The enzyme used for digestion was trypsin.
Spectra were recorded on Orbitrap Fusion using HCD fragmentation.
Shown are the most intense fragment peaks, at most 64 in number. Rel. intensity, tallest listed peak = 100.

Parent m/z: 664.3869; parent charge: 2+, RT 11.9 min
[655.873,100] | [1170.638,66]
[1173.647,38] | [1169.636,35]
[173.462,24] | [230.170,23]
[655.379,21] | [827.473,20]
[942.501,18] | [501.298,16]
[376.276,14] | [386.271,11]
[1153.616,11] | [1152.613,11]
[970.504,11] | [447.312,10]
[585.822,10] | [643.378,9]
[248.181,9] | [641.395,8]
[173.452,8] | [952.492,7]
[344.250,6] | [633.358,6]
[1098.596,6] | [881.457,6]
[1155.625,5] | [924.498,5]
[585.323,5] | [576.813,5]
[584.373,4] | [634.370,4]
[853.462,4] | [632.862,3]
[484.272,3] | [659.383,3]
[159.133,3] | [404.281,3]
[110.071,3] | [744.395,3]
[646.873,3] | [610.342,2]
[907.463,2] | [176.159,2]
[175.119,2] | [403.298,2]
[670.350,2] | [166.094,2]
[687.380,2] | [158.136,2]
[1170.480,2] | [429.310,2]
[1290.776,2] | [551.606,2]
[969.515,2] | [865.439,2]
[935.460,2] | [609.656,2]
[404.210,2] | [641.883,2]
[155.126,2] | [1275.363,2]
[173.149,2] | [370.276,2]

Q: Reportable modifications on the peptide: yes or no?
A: Yes, record a TMT 6/10/11-plex tag on the N-terminus and a TMT 6/10/11-plex tag on K7.

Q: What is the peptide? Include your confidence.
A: (+229.16)-RDWGHAK(+229.16)
How sure: firm

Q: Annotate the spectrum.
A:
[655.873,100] [precursor-NH3²⁺] | [1170.638,66] [unassigned]
[1173.647,38] [unassigned] | [1169.636,35] [unassigned]
[173.462,24] [unassigned] | [230.170,23] [tag ion]
[655.379,21] [precursor-H2O²⁺] | [827.473,20] [y5]
[942.501,18] [y6] | [501.298,16] [b2]
[376.276,14] [y1] | [386.271,11] [b1]
[1153.616,11] [unassigned] | [1152.613,11] [unassigned]
[970.504,11] [unassigned] | [447.312,10] [y2]
[585.822,10] [unassigned] | [643.378,9] [unassigned]
[248.181,9] [unassigned] | [641.395,8] [y4]
[173.452,8] [unassigned] | [952.492,7] [b6]
[344.250,6] [unassigned] | [633.358,6] [unassigned]
[1098.596,6] [unassigned] | [881.457,6] [b5]
[1155.625,5] [unassigned] | [924.498,5] [y6-H2O]
[585.323,5] [unassigned] | [576.813,5] [unassigned]
[584.373,4] [y3] | [634.370,4] [unassigned]
[853.462,4] [a5] | [632.862,3] [unassigned]
[484.272,3] [b2-NH3] | [659.383,3] [a3]
[159.133,3] [unassigned] | [404.281,3] [unassigned]
[110.071,3] [imm(H)] | [744.395,3] [b4]
[646.873,3] [unassigned] | [610.342,2] [unassigned]
[907.463,2] [unassigned] | [176.159,2] [unassigned]
[175.119,2] [unassigned] | [403.298,2] [unassigned]
[670.350,2] [b3-NH3] | [166.094,2] [unassigned]
[687.380,2] [b3] | [158.136,2] [unassigned]
[1170.480,2] [unassigned] | [429.310,2] [unassigned]
[1290.776,2] [unassigned] | [551.606,2] [unassigned]
[969.515,2] [unassigned] | [865.439,2] [unassigned]
[935.460,2] [b6-NH3] | [609.656,2] [unassigned]
[404.210,2] [unassigned] | [641.883,2] [unassigned]
[155.126,2] [unassigned] | [1275.363,2] [unassigned]
[173.149,2] [unassigned] | [370.276,2] [unassigned]

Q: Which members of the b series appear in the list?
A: b1, b2, b3, b4, b5 and b6.

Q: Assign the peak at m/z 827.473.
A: m/z 827.473 is identified as y5, representing the last 5 residues (WGHAK), charge 1+.